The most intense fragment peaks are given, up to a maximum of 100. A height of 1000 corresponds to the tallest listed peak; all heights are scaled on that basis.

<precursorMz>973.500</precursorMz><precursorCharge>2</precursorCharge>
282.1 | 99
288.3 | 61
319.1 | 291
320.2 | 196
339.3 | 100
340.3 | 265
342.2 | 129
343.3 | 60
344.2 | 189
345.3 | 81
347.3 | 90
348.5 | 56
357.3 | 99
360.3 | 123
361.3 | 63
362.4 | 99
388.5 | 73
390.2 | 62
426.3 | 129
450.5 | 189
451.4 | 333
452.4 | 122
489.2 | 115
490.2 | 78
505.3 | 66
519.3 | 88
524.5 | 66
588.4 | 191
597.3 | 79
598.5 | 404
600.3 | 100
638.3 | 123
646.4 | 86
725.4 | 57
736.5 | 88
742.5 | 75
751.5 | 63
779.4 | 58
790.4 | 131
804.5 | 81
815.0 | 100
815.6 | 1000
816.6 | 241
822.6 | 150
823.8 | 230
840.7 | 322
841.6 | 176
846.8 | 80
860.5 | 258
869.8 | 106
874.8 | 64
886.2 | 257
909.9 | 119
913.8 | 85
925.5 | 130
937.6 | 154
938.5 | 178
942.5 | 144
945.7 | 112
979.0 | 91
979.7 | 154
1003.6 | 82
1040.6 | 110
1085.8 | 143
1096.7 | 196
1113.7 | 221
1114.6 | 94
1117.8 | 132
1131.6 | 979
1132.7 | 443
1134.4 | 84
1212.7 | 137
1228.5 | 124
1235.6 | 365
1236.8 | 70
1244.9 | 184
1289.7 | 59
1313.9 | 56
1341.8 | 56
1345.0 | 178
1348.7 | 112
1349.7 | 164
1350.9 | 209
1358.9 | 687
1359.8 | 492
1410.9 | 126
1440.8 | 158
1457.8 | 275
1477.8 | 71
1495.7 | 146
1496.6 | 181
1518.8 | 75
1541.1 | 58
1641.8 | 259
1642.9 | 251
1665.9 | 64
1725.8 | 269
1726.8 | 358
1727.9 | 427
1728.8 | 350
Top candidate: [Acetyl]-M[Oxidation]EAVVNLYQELM[Oxidation]K[iTRAQ8plex] [99%]
Modified residues: acetylation on the N-terminus, oxidation on M1, oxidation on M12 and an iTRAQ 8-plex tag on K13 | Chemical formula: C78[13C]7H140N19[15N]O27S2 | Share of listed intensity explained: 42% | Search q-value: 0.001 | Neutral mass: 1944.985 Da | Order not shown by the fragments: M1-E2, Y8-Q9
Fragment matches: y(1) at 451.4; y(2) at 598.5; y(4) at 840.7; y(6) at 1131.6; y(7) at 1244.9; y(8) at 1358.9; y(9) at 1457.8; b(2) at 319.1; b(3) at 390.2; b(4) at 489.2; b(5) at 588.4; b(7) at 815.6; b(10) at 1235.6; b(11) at 1348.7; b(12) at 1495.7; y(6)-H2O at 1113.7; y(8)-NH3 at 1341.8; b(12)-H2O at 1477.8; y(1) iso1 at 452.4; b(7) iso1 at 816.6; y(4) iso1 at 841.6; y(6) iso1 at 1132.7; b(10) iso1 at 1236.8; y(8) iso1 at 1359.8

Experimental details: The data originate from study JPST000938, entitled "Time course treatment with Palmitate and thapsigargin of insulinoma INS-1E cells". This sample is of Rattus rattus origin. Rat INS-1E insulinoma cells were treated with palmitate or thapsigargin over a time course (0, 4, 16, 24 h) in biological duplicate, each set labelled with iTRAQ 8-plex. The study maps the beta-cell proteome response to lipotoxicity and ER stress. Conditions of this sample: material: INS-1E insulinoma cells; strain: INS-1E. The digesting enzyme was trypsin. MS/MS on LTQ Orbitrap Velos, fragmentation by CID. Low-resolution MS/MS; allow 0.5 m/z on fragment masses.